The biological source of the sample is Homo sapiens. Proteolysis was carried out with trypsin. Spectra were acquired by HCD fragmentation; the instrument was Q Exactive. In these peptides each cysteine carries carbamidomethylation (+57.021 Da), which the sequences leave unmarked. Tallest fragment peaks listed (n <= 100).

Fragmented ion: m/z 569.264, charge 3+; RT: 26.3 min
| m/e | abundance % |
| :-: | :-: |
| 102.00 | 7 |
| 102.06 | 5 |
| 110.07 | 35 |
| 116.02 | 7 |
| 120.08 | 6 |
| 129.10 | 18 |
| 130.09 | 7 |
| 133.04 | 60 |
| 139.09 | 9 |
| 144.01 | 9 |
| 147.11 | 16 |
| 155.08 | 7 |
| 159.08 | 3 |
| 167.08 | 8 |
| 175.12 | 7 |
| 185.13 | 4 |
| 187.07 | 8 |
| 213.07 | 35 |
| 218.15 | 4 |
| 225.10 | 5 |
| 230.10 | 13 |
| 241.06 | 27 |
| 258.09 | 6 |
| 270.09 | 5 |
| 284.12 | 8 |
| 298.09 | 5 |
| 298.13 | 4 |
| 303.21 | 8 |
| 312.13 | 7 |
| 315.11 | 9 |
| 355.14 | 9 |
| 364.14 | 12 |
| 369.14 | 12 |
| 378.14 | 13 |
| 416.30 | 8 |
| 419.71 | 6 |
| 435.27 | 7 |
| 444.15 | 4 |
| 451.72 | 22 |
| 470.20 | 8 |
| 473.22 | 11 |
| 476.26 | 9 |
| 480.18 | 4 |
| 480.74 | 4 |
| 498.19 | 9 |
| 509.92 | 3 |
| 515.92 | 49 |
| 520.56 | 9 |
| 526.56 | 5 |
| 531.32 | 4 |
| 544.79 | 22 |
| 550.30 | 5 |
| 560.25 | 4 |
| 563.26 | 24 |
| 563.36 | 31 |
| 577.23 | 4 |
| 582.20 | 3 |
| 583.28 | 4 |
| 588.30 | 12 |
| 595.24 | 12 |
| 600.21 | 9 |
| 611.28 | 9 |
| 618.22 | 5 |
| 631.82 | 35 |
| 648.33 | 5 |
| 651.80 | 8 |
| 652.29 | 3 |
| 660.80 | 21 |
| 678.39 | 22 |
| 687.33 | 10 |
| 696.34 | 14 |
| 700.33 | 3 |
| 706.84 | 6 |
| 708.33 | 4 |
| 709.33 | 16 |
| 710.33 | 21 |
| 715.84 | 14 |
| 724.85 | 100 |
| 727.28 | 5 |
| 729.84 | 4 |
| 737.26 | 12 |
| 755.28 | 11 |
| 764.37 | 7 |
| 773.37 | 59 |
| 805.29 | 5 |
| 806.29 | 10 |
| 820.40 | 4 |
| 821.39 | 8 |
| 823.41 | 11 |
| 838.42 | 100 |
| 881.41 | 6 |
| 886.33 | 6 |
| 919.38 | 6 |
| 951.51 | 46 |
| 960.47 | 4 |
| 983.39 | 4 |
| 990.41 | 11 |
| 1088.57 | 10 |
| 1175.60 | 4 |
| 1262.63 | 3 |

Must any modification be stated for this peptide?
None.

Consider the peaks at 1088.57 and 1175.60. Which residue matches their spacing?
Observed difference: 87.03. Matching residue: serine (S). Residue mass: 87.03.

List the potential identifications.
CPGESSHICDFIRK
Certainty: high
Close rivals: none in contention

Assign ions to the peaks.
724.85 is y12++, 838.42 is y6, 133.04 is a1, 773.37 is y13++, 515.92 is y13+++, 951.51 is y7, 631.82 is y10++, 110.07 is H immonium, 563.36 is y4, 563.26 is precursor-H2O+++, 544.79 is y8++, 678.39 is y5, 129.10 is y1-H2O, 147.11 is y1, 715.84 is y12-H2O++, 696.34 is y11++, 378.14 is b7++, 230.10 is a2, 595.24 is int. PGESSH, 588.30 is y9++, 737.26 is b7-H2O, 369.14 is b7-H2O++, 755.28 is b7, 1088.57 is y8, 687.33 is y11-H2O++, 476.26 is y7++, 315.11 is b3, 600.21 is b6-H2O, 303.21 is y2, 284.12 is int. PGE, 187.07 is int. GE, 416.30 is y3, 821.39 is y6-NH3, 312.13 is int. SSH, 764.37 is y13-H2O++, 130.09 is y1-NH3, 155.08 is int. PG, 120.08 is F immonium, 258.09 is b2, 419.71 is y6++, 225.10 is int. SH, 102.06 is E immonium, 618.22 is b6, 727.28 is a7, 444.15 is b4, 1175.60 is y9, 1262.63 is y10, 159.08 is int. GE-CO